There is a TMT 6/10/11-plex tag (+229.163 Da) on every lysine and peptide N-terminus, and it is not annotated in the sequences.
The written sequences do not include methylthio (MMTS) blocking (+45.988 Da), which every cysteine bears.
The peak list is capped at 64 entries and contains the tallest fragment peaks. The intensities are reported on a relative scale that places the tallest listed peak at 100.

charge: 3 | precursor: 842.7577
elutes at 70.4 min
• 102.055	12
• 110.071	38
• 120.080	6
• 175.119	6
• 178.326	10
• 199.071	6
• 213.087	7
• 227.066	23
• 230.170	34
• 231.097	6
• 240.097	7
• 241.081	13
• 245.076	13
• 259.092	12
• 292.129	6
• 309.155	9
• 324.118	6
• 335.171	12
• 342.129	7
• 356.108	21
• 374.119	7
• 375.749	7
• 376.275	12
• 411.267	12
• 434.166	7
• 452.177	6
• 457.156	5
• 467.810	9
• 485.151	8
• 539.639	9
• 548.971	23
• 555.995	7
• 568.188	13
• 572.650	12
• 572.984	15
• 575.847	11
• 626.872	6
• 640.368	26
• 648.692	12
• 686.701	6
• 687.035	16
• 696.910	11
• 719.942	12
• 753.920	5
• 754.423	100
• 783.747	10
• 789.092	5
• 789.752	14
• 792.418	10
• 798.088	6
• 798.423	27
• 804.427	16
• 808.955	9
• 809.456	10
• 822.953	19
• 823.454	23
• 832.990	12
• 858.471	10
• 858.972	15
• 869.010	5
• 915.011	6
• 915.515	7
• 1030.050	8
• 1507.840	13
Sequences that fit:
  YKAISEELDHALNDMTSM, 0.99
Mods: only the fixed ones
Error: -1.4 ppm
Share of listed intensity explained: 42%
Stretches of unproven order: Y1-K2, S5-E6, N13-M18
Marked peaks: b(2)²⁺ at 375.749, b(3)²⁺ at 411.267, b(4)²⁺ at 467.810, b(6)²⁺ at 575.847, b(7)²⁺ at 640.368, b(8)²⁺ at 696.910, b(9) at 1507.840, b(9)²⁺ at 754.423, b(10)²⁺ at 822.953, b(11)²⁺ at 858.471, b(12)²⁺ at 915.011, imm. E at 102.055, imm. H at 110.071, tag ion at 230.170, b(10)²⁺ isotope at 823.454, b(11)²⁺ isotope at 858.972, b(12)²⁺ isotope at 915.515

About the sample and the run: In terms of species, the sample is from Mus musculus. Conditions of this sample: strain: C57BL/6J; material: quadriceps muscle; extract: TiO2 phosphopeptide enrichment (acetyl-lysine flow-through); sex: female; mixed groups: young, aged, aged + Corylin, pooled reference. Protease used: trypsin. Measurements were performed with Orbitrap Fusion Lumos as the instrument.